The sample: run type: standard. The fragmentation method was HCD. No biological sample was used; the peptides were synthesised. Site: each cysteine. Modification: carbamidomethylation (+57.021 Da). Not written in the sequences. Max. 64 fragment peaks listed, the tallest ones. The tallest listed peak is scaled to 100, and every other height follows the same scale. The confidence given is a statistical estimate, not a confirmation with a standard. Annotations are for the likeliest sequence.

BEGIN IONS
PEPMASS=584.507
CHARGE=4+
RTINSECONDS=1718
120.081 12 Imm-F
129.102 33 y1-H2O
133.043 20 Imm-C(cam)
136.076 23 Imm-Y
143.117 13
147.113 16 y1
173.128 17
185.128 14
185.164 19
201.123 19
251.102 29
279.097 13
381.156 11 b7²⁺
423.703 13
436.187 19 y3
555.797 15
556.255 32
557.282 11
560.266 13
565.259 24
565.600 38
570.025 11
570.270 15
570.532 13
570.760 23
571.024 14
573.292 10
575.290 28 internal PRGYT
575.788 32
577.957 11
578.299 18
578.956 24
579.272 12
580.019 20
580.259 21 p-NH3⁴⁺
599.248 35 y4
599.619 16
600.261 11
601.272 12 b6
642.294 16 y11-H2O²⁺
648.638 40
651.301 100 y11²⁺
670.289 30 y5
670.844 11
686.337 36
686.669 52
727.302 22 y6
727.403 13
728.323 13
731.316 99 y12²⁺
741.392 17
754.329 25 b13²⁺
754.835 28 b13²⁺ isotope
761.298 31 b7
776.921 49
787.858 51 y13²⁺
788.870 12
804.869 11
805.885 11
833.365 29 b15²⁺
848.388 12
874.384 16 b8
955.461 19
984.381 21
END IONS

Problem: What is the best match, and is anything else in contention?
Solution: SAHGFTCICPRGYTGAYCEK (secure)

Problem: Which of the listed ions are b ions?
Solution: b6, b7, b8, b13 and b15.